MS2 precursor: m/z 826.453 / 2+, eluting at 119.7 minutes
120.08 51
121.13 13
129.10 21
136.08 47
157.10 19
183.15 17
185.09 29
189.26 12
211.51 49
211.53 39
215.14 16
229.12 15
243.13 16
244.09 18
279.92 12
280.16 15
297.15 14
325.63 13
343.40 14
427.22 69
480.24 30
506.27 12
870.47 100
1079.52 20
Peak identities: 506.27 -> y4, 870.47 -> y8, 185.09 -> b2, 427.22 -> b4, 129.10 -> y1-H2O, 280.16 -> b3-H2O, 157.10 -> a2, 480.24 -> internal-PGPLD
Interpretation: SPLEIELPGPLDMLK
Estimated confidence: very likely, 90%
Modified residues: none | Monoisotopic mass: 1650.8902 Da | Matched intensity: 45% | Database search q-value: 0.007 | Order not fixed by the main ion series: S1-P2, L3-E4, I5-L7, P8-L11, D12-K15

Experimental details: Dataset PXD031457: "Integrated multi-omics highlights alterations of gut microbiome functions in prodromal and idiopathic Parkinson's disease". Digestion was done with trypsin. The measurements were made on Q Exactive HF.